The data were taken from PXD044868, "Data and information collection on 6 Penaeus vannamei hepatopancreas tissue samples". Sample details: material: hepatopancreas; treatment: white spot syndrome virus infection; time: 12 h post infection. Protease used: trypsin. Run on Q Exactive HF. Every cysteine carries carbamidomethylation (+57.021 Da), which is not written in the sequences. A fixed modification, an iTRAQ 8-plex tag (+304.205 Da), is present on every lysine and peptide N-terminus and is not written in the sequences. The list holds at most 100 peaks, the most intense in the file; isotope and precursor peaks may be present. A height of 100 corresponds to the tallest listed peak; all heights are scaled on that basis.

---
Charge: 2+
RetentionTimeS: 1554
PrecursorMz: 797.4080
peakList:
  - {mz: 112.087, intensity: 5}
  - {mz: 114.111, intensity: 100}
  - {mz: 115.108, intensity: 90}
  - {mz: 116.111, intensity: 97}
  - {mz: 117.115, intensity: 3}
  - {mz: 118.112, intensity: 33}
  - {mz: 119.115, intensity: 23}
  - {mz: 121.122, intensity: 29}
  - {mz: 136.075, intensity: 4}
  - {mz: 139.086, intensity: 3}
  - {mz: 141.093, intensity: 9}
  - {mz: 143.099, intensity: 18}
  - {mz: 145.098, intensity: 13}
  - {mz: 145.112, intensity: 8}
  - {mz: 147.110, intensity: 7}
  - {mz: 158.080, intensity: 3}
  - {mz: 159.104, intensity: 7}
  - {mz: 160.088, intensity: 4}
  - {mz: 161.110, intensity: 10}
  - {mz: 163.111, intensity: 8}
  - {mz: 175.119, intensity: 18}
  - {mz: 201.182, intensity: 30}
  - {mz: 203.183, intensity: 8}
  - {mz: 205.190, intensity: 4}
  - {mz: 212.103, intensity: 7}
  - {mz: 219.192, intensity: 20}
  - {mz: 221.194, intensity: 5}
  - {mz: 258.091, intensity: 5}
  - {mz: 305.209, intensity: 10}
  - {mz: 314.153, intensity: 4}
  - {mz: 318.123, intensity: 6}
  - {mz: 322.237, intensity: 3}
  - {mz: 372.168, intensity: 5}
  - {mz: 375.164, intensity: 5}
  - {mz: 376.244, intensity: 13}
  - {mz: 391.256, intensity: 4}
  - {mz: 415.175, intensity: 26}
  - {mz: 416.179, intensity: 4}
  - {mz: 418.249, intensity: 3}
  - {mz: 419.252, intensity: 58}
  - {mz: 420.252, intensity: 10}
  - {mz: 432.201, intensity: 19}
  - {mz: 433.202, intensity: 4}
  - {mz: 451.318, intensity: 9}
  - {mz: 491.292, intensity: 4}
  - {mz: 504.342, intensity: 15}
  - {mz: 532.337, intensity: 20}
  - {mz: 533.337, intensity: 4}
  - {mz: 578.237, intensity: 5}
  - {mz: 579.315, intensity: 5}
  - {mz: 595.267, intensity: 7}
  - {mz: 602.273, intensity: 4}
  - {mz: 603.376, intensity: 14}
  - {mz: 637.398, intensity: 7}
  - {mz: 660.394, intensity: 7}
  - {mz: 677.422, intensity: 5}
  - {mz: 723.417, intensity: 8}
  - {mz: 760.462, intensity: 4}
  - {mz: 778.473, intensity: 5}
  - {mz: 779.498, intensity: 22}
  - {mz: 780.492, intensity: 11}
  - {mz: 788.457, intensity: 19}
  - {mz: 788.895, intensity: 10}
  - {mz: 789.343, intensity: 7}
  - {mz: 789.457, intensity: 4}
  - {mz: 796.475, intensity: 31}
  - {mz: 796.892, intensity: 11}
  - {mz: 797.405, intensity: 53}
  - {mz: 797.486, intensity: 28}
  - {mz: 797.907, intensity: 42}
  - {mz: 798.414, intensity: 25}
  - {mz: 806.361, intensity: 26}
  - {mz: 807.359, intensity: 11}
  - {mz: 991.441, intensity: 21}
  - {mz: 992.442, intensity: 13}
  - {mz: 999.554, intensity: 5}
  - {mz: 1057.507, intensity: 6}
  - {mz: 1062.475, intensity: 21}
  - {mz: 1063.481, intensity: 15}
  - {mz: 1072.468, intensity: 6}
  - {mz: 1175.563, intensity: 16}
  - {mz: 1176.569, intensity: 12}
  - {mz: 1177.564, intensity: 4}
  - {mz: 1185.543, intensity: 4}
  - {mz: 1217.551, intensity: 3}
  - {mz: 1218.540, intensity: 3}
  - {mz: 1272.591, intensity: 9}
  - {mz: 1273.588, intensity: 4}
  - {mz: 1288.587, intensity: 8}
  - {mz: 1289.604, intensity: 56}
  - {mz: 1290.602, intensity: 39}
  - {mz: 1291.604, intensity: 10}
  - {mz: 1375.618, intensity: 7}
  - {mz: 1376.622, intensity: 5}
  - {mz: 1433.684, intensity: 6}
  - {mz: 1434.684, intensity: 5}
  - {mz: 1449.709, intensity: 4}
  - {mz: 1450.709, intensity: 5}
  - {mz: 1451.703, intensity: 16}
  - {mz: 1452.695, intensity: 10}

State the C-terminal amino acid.
Arginine, R.

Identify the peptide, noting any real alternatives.
NLAGQPNYPCR
Assignment confidence: 99%

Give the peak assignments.
112.09 -> imm(R-NH3) | 114.11 -> tag reporter | 115.11 -> tag reporter | 116.11 -> tag reporter | 117.12 -> tag reporter | 118.11 -> tag reporter | 119.12 -> tag reporter | 121.12 -> tag reporter | 136.08 -> imm(Y) | 175.12 -> y1 | 212.10 -> int(PN) | 258.09 -> int(PC) | 318.12 -> y2-NH3 | 375.16 -> int(PNY) | 391.26 -> a1 | 415.18 -> y3-NH3 | 416.18 -> y3-NH3+i | 419.25 -> b1 | 420.25 -> b1+i | 432.20 -> y3 | 433.20 -> y3+i | 504.34 -> a2 | 532.34 -> b2 | 533.34 -> b2+i | 578.24 -> y4-NH3 | 595.27 -> y4 | 603.38 -> b3 | 660.39 -> b4 | 760.46 -> a5 | 788.46 -> b5 | 788.90 -> parent-NH3(2+) | 789.34 -> y6-NH3 | 789.46 -> b5+i | 797.41 -> parent(2+) | 797.91 -> parent(2+)+i | 798.41 -> parent(2+)+2i | 806.36 -> y6 | 807.36 -> y6+i | 991.44 -> y8 | 992.44 -> y8+i | 999.55 -> b7 | 1062.48 -> y9 | 1063.48 -> y9+i | 1175.56 -> y10 | 1176.57 -> y10+i | 1177.56 -> y10+2i

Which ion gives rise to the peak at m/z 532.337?
That's b2 at m/z 532.337, in other words the first 2 residues (NL), charge 1+.

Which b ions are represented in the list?
b1, b2, b3, b4, b5 and b7.

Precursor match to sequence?
The calculated m/z equals 797.4091; accordingly, the error equals -1.4 ppm.

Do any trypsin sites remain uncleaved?
The peptide contains none.